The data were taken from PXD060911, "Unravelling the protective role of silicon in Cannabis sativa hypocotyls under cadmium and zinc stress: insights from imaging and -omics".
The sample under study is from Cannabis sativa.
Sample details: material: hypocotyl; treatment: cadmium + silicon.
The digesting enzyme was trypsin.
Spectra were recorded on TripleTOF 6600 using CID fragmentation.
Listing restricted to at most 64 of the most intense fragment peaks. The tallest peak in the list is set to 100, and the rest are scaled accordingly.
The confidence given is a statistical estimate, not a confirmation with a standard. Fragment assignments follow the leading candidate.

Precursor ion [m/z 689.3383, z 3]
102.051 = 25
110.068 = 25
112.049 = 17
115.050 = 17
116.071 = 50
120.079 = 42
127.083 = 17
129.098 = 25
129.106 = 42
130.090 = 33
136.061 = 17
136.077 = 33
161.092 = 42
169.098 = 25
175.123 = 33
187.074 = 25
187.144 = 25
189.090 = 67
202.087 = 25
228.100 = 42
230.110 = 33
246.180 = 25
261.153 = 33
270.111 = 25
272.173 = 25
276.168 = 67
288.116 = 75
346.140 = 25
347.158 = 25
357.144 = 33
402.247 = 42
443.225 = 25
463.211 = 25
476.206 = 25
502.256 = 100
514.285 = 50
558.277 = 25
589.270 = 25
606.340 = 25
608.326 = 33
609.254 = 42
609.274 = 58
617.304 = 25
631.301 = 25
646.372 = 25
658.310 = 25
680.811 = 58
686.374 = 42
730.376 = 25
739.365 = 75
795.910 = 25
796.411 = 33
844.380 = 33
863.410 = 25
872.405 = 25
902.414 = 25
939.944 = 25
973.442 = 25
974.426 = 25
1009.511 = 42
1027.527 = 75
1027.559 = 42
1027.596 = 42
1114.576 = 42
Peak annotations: y1 = 175.123, y2 = 276.168, y4 = 502.256, y9 = 1027.559, y9 2+ = 514.285, y10 = 1114.576, y11 2+ = 608.326, y13 2+ = 739.365, y14 2+ = 795.910, b2 = 189.090, b5 = 476.206, y13-H2O 2+ = 730.376, b3-H2O = 228.100, b4-H2O = 357.144, a2 = 161.092, imm. F = 120.079, y14 2+ isotope = 796.411
Rank 1: STGETIFDTSPVNSKPETR
Confidence in the match: probable, 90%
Mods: none | Molecular formula: C87H140N24O34 | Calculated mass: 2064.9964 Da | Precursor mass error: -1.6 ppm | Backbone bonds with an ion: 9 of 18 | Order not fixed by the main ion series: S1-T2, G3-T5, F7-D8, P11-K15, P16-E17